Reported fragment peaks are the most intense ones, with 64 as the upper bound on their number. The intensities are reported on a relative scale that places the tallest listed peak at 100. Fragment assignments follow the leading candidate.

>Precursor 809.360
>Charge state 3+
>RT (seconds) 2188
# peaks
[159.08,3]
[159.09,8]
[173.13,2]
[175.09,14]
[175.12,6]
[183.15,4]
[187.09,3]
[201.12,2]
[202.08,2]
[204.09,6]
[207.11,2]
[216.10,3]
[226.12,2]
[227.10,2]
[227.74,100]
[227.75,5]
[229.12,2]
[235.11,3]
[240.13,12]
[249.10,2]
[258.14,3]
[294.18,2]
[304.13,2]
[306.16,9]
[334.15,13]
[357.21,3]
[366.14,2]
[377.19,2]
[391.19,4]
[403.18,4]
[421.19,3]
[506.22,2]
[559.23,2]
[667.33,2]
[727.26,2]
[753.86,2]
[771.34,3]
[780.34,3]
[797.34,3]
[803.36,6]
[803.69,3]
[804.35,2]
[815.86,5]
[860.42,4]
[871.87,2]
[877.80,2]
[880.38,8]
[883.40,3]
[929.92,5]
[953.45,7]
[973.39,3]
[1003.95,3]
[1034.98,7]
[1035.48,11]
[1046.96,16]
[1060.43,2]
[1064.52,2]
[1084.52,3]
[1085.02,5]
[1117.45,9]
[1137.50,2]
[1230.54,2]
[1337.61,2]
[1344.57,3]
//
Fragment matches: y1 175.12; y3 391.19; y4 506.22; y6 771.34; y8 973.39; y9 1060.43; y10 1117.45; y10(2+) 559.23; y11 1230.54; y12 1344.57; y14(2+) 780.34; y15(2+) 815.86; y16(2+) 880.38; y17(2+) 929.92; y19(2+) 1046.96; b2 334.15; b3 421.19; b5 667.33; y16-17(2+) 871.87; b3-18 403.18; a2 306.16; p-18(3+) 803.36; p-17(3+) 803.69; int. IGS-18 240.13; int. IGS 258.14; immonium W 159.09
Sequence: FWSFVEASQNIGSSDQHDTDR - very high
Mods: none | Calculated monoisotopic mass: 2425.0571 Da | Explained intensity: 38% | Bond coverage: 15 of 20 | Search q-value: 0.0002 | Residues the ladder does not order: F1-W2, S8-Q9, S14-D15, Q16-H17, T19-D20

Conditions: Proteolysis was carried out with trypsin. Fragmentation type: HCD.